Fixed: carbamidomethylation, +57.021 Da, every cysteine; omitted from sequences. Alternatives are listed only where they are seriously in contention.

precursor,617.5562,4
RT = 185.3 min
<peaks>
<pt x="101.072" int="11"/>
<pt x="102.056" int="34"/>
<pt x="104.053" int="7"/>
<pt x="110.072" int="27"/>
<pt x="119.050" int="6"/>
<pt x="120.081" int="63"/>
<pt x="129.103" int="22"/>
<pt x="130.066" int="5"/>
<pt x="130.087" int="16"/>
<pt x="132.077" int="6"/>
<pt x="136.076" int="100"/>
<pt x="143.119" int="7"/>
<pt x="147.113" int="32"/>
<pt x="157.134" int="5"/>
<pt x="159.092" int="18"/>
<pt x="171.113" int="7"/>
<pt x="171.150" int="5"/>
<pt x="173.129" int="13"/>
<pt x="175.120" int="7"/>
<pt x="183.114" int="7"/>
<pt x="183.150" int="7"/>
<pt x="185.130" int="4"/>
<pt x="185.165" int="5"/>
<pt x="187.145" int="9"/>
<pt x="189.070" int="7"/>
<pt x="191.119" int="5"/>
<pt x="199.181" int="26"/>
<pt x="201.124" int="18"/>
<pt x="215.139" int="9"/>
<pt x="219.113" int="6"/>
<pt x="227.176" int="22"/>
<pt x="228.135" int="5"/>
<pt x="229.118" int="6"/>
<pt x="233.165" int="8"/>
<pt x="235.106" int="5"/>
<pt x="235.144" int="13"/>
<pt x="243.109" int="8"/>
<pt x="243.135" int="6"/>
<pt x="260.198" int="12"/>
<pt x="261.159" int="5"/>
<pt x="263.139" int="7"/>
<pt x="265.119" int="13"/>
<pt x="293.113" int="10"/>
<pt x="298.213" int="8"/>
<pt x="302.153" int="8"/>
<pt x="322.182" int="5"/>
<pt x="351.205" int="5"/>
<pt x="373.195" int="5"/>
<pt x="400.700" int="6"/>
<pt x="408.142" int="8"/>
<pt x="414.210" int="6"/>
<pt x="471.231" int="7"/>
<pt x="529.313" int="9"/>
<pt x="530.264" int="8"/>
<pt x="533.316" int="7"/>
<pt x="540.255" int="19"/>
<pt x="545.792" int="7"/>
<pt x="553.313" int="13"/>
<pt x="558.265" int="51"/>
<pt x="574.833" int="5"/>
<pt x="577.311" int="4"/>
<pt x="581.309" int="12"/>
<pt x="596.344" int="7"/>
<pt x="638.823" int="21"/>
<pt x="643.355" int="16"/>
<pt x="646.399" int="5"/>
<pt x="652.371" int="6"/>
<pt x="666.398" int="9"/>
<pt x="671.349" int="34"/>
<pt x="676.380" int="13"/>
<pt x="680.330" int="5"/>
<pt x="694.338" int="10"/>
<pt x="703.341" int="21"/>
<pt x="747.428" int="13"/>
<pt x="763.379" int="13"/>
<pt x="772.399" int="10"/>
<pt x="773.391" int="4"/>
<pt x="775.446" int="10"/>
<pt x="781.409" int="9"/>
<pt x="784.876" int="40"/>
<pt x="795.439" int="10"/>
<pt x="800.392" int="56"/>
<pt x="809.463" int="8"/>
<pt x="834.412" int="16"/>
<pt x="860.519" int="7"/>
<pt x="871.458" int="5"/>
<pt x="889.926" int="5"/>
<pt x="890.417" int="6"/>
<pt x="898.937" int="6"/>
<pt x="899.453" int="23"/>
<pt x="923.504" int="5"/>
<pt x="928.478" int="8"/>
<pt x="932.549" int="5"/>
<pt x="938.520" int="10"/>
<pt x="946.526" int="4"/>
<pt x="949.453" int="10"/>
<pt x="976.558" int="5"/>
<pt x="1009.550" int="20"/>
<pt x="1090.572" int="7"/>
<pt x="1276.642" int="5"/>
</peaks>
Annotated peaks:
147.113 → y1
260.198 → y2
187.145 → y3++
533.316 → y4
646.399 → y5
809.463 → y6
946.526 → y7
1090.572 → y9
545.792 → y9++
581.309 → y10++
1276.642 → y11
638.823 → y11++
703.341 → y12++
784.876 → y13++
834.412 → y14++
898.937 → y15++
414.210 → b3
471.231 → b4
558.265 → b5
671.349 → b6
800.392 → b7
400.700 → b7++
899.453 → b8
129.103 → y1-H2O
130.087 → y1-NH3
694.338 → y12-H2O++
889.926 → y15-H2O++
890.417 → y15-NH3++
540.255 → b5-H2O
643.355 → a6
772.399 → a7
173.129 → SI-CO internal
183.114 → SI-H2O internal
199.181 → LL-CO internal
201.124 → SI internal
215.139 → IE-CO internal
227.176 → LL internal
229.118 → EV internal
235.144 → VY-CO internal
243.135 → IE internal
263.139 → VY internal
265.119 → YE-CO internal
293.113 → YE internal
408.142 → YED internal
101.072 → Q immonium
102.056 → E immonium
110.072 → H immonium
136.076 → Y immonium
Possible sequences:
#1 RQEGSIEVYEDAGSHYLCLLK (firm)
Mods: only the fixed ones | Elemental formula: C107H167N29O36S | Error: +4.4 ppm | Matched intensity: 65% | Backbone bonds with an ion: 17 of 20 | Source protein: Myosin light chain kinase, smooth muscle (MYLK, Q15746) | Residues: 456-476 | Species: Homo sapiens | Observed mass: 2466.196 Da

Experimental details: The sample under study is from Homo sapiens. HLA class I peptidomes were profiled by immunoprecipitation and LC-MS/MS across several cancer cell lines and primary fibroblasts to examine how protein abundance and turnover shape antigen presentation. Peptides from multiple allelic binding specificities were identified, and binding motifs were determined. Experimental condition: material: cells; extract: HLA class I bound peptides (immunoprecipitation); fraction: SCX fraction 3. The spectra were recorded with HCD fragmentation.